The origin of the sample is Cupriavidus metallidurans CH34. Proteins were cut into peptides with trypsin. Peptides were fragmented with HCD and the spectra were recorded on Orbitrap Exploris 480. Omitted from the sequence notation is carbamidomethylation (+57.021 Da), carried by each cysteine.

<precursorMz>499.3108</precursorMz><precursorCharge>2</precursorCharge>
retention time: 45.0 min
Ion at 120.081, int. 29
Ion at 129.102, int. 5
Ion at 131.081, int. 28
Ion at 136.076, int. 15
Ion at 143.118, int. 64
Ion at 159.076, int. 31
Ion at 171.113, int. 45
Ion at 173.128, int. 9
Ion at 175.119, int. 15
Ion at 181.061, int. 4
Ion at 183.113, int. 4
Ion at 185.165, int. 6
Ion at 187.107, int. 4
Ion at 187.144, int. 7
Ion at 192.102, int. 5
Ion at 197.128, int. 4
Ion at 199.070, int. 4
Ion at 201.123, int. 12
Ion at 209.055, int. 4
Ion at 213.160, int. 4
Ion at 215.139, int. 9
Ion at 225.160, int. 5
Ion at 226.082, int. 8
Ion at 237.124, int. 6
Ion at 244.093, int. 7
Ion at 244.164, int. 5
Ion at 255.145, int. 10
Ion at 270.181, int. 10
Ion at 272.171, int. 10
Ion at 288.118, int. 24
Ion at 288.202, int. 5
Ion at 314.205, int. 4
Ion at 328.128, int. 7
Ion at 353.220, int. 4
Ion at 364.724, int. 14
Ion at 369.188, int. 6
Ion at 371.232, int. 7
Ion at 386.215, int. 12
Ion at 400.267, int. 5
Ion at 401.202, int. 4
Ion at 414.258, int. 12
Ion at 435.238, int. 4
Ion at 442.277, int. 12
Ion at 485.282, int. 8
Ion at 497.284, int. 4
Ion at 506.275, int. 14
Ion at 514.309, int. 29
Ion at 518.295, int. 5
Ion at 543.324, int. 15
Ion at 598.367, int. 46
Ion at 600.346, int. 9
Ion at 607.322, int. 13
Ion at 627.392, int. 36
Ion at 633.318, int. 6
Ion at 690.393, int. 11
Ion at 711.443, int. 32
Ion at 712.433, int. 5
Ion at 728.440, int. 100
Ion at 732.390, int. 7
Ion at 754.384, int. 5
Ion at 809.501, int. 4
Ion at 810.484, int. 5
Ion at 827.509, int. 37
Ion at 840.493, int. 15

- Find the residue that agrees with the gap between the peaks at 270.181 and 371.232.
  Delta = 101.051; match: threonine (T) (residue mass 101.048).

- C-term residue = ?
  Lysine, written K.

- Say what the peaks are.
  244.16 -> y2 +PK | 400.27 -> y3 +R | 514.31 -> y4 +N | 627.39 -> y5 +L | 728.44 -> y6 +T | 364.72 -> y6++ | 827.51 -> y7 +V | 414.26 -> y7++ | 171.11 -> b2 +GL | 270.18 -> b3 +V | 371.23 -> b4 +T | 129.10 -> y1-H2O | 497.28 -> y4-NH3 | 809.50 -> y7-H2O | 810.48 -> y7-NH3 | 353.22 -> b4-H2O | 143.12 -> a2 | 173.13 -> int. VT-CO | 183.11 -> int. VT-H2O | 185.17 -> int. LV-CO | 187.14 -> int. TL-CO | 197.13 -> int. TL-H2O | 201.12 -> int. VT | 213.16 -> int. LV | 215.14 -> int. TL | 314.21 -> int. LVT | 485.28 -> int. TLNR

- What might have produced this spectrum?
  GLVTLNRPK 0.99

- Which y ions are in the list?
  y2, y3, y4, y5, y6 and y7.

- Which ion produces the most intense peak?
  The ion y6 gives the peak at m/z 728.440; it corresponds to the last 6 residues (TLNRPK), charge 1+.

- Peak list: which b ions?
  b2, b3 and b4.

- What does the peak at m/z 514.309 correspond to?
  The annotation at m/z 514.309 is y4, which stands for the last 4 residues (NRPK), charge 1+.